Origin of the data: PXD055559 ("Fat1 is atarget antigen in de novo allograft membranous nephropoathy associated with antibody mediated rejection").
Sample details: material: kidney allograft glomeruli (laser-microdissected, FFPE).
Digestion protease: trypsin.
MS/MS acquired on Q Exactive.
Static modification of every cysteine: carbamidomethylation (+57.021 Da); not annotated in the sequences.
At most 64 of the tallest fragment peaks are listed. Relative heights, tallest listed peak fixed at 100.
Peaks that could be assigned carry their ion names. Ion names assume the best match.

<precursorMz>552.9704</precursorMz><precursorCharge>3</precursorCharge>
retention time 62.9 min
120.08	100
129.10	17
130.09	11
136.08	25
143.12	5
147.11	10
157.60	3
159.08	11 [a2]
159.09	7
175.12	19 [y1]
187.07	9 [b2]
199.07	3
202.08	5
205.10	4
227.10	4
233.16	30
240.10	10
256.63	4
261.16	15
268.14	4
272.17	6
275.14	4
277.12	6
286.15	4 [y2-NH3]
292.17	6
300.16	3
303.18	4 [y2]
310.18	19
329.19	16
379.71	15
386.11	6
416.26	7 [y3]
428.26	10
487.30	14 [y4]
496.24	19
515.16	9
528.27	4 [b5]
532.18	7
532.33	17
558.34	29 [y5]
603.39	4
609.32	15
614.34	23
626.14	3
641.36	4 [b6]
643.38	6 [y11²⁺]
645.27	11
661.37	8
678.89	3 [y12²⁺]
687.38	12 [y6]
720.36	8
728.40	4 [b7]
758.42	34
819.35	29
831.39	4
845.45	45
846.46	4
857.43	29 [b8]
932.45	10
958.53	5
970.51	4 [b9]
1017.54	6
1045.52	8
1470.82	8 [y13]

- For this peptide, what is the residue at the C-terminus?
  Arginine, written R.

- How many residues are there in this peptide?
  Residue count: 15.

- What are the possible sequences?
  DANAK[Dimethyl]LSELEAALQR
Certainty: 90%

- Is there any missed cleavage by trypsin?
  No missed cleavages.

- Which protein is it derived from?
  Keratin, type II cytoskeletal 8 (KRT8, P05787), residues 348 to 362.

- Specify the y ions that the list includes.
  y1, y2, y3, y4, y5, y6, y11, y12 and y13.